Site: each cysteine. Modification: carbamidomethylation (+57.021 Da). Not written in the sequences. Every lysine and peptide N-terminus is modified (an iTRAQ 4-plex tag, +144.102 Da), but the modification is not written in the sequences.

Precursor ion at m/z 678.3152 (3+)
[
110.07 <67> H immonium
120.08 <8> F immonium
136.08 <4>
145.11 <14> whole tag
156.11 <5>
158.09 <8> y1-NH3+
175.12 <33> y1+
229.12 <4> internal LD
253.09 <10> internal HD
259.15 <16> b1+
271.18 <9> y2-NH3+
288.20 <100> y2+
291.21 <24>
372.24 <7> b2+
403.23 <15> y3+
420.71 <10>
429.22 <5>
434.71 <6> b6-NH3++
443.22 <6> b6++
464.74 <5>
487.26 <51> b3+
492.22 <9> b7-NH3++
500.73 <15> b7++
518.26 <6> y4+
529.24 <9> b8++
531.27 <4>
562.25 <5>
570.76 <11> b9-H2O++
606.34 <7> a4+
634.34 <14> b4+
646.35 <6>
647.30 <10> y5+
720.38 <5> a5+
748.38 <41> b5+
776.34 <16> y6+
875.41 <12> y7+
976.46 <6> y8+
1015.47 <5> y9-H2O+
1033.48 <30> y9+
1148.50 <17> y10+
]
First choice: NLDFNHDGTVEEDDLR
ID confidence: 99%
PTMs: only the fixed ones | Intensity explained: 89% | Cleavages seen: 15 of 15 | Order taken from the database: none

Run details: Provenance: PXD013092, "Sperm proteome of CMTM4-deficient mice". The origin of the sample is Mus musculus. enzyme=trypsin. Source instrument: Q Exactive.